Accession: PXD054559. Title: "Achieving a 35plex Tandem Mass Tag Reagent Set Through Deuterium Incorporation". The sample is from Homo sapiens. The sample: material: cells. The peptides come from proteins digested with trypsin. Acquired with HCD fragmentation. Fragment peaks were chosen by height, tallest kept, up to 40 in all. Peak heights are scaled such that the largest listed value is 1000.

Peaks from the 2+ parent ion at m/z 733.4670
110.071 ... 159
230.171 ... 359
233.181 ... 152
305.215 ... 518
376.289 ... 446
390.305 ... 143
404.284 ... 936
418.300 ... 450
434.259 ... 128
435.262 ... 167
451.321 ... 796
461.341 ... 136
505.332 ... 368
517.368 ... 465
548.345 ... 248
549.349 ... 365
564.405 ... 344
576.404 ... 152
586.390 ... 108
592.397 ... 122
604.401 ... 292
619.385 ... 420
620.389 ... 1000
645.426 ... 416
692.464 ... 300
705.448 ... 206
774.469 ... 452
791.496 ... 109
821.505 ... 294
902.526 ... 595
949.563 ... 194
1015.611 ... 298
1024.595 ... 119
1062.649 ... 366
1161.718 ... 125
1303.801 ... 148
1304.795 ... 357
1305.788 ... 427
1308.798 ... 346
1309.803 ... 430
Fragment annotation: 451.321 y1 +K(tmtpro); 564.405 y2 +L; 692.464 y3 +Q; 821.505 y4 +E; 949.563 y5 +Q; 1062.649 y6 +L; 404.284 b1 +(tmtpro)-V; 517.368 b2 +L; 645.426 b3 +Q; 774.469 b4 +E; 902.526 b5 +Q; 1015.611 b6 +L; 376.289 a1; 305.215 tag ion
Suggested sequence: (tmtpro)-VLQEQLK(tmtpro)
Match confidence: 50%
Other contenders: (tmtpro)-VLQEQIK(tmtpro) (prob. 50%)
These differ only by I and L, which have the same mass.